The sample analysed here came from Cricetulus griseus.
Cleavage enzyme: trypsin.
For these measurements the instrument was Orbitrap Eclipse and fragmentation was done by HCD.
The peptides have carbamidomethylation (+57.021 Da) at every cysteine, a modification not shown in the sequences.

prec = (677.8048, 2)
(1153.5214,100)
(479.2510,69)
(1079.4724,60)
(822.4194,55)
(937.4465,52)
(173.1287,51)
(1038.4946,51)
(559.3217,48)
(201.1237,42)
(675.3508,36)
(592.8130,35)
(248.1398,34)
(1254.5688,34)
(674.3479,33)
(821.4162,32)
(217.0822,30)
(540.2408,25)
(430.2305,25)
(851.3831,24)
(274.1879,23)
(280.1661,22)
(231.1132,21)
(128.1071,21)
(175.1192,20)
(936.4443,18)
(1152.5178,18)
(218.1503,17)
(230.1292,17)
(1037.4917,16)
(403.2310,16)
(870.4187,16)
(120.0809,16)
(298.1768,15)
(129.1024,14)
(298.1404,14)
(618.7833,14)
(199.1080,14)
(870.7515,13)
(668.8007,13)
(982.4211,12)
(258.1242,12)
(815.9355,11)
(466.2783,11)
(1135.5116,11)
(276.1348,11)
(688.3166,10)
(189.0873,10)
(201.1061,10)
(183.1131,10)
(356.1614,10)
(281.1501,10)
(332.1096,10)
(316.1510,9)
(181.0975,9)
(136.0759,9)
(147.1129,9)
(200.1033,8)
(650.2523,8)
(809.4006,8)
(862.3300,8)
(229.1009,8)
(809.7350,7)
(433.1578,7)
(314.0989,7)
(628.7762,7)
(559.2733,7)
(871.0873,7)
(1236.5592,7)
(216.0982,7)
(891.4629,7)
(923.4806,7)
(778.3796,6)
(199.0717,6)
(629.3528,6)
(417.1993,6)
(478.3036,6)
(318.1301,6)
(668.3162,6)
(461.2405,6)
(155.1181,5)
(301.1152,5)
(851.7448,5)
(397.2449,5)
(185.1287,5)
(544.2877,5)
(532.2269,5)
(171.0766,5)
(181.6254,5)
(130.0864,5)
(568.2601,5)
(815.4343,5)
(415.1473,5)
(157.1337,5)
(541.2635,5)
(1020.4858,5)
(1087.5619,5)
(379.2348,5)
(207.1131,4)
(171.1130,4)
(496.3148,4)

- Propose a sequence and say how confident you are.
  QFPMYEEPDAK
Conf.: 99%

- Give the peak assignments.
  1079.4724 (y9), 201.1237 (y2-NH3), 248.1398 (a2), 540.2408 (y9(2+)), 430.2305 (y4), 851.3831 (y7), 218.1503 (y2), 120.0809 (F immonium), 129.1024 (y1-H2O), 668.8007 (precursor-H2O(2+)), 982.4211 (y8), 258.1242 (b2-H2O), 276.1348 (b2), 688.3166 (y6), 356.1614 (b3-NH3), 316.1510 (y3-NH3), 136.0759 (Y immonium), 147.1129 (y1), 650.2523 (internal-PMYEE), 559.2733 (y5), 130.0864 (y1-NH3), 541.2635 (y5-H2O)
Apparently also in the isolation window: VTDTDFDGVEVR (2+), giving 175.1192 (y1), 274.1879 (y2), 403.2310 (y3), 417.1993 (b4), 532.2269 (b5), 559.3217 (y5), 674.3479 (y6), 821.4162 (y7), 936.4443 (y8), 1037.4917 (y9), 1152.5178 (y10)